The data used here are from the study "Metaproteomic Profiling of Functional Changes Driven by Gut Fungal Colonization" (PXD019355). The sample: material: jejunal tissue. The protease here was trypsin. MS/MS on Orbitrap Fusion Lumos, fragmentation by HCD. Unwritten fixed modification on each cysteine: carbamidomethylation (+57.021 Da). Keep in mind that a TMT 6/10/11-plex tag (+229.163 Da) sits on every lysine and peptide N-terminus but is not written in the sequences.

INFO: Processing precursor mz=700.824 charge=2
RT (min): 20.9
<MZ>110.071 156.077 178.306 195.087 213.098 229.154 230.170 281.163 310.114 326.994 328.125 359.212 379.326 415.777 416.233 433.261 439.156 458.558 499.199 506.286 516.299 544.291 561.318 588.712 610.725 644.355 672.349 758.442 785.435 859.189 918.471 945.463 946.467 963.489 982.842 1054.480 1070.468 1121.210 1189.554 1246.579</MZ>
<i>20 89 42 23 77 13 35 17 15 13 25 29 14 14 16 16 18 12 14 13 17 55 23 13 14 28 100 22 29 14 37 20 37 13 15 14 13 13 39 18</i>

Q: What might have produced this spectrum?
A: EGQQLCQDGH
Match probability: 0.99

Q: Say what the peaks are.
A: 110.071 is Imm-H | 156.077 is y1 | 195.087 is y2-H2O | 213.098 is y2 | 230.170 is intact tag | 310.114 is y3-H2O | 328.125 is y3 | 359.212 is b1 | 416.233 is b2 | 439.156 is y4-NH3 | 516.299 is a3 | 544.291 is b3 | 644.355 is a4 | 672.349 is b4 | 785.435 is b5 | 945.463 is b6

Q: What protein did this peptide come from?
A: 2-hydroxyacyl-CoA lyase 2 (Ilvbl, Q8BU33), residues 603 to 612.

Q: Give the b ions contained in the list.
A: b1, b2, b3, b4, b5 and b6.